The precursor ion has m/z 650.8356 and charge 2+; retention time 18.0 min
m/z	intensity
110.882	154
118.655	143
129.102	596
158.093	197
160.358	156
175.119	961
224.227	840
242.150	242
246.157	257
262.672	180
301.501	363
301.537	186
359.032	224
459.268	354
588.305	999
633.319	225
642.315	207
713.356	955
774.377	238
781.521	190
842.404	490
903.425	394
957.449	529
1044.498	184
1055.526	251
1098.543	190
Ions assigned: 158.093: y1-NH3, 175.119: y1, 242.150: b2, 246.157: y2, 459.268: y4, 588.305: y5, 642.315: prec-NH3^2+, 713.356: b6, 774.377: y7, 842.404: b7, 903.425: y8, 1055.526: b9
Peptide call: IQREADEVNAR (0.99)
Modifications: none | Formula: C52H89N19O20 | Calculated mass: 1299.6531 Da | Precursor error: +2.7 ppm | Matched intensity: 57% | Bonds covered: 7 of 10

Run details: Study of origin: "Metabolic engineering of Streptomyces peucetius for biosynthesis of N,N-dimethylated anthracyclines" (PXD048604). Sample source (organism): Streptomyces peucetius subsp. caesius. The digesting enzyme was trypsin. Instrument and fragmentation method: Q Exactive HF, HCD.